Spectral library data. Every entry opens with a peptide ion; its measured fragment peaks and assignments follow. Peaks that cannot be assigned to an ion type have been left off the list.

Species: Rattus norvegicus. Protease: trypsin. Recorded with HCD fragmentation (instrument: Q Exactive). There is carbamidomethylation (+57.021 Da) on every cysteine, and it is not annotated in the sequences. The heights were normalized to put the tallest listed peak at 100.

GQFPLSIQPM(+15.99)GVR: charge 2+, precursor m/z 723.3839
(169.061 27) "b2-NH3", (175.119 45) "y1",
(186.087 100) "b2", (575.297 40) "y5",
(703.354 22) "y6", (839.472 20) "y8-CH4SO",
(903.476 44) "y8", (1016.558 14) "y9",
(1049.604 36) "y10-CH4SO", (1113.610 58) "y10"
Conf.: 0.99

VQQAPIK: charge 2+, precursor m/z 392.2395
(147.113 91) "y1", (169.096 8) "int. AP",
(183.149 37) "int. PI-CO", (211.108 25) "b2-NH3",
(211.143 14) "int. PI", (228.134 36) "b2",
(260.196 12) "y2", (357.249 100) "y3",
(428.288 39) "y4", (539.322 39) "y5-NH3",
(556.346 54) "y5", (667.378 64) "y6-NH3",
(684.402 35) "y6"
Conf.: 0.99